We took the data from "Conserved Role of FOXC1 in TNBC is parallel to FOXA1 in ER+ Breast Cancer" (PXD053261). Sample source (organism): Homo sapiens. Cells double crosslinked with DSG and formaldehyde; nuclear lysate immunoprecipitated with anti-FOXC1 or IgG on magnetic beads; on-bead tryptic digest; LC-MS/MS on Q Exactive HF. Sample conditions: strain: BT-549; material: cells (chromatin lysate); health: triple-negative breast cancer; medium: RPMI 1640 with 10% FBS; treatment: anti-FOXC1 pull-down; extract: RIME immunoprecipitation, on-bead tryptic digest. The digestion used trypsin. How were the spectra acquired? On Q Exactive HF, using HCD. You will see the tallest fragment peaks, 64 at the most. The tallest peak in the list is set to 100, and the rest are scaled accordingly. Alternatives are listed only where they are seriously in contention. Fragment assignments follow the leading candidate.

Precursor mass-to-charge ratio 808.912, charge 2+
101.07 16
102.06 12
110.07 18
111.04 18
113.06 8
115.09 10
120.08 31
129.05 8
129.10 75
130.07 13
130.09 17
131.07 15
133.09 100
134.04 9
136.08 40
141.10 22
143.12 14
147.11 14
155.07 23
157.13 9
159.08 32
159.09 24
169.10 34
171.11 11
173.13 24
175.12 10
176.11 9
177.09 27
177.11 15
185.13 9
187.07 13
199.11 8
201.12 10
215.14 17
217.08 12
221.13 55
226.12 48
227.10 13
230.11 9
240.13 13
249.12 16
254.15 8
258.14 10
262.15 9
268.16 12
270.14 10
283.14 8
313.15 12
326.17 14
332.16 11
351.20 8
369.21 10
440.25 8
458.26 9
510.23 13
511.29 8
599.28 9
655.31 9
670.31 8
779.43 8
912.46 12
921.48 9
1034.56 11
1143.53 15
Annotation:
- 177.09: y2
- 599.28: b7
- 670.31: b8
- 1143.53: b13
- 159.08: y2-H2O
- 230.11: y3-H2O
- 510.23: b6-H2O
- 101.07: Q immonium
- 102.06: E immonium
Possible identities:
1. GSPQSAAAELSSGLLASA [85%]
Chemical formula: C67H113N19O27
Share of listed intensity explained: 13%
Backbone bonds with an ion: 4 of 17
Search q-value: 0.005
Species: Homo sapiens
Precursor neutral mass: 1615.809 Da
Stretches of unproven order: G1-A7, E9-G13, L14-A16, S17-A18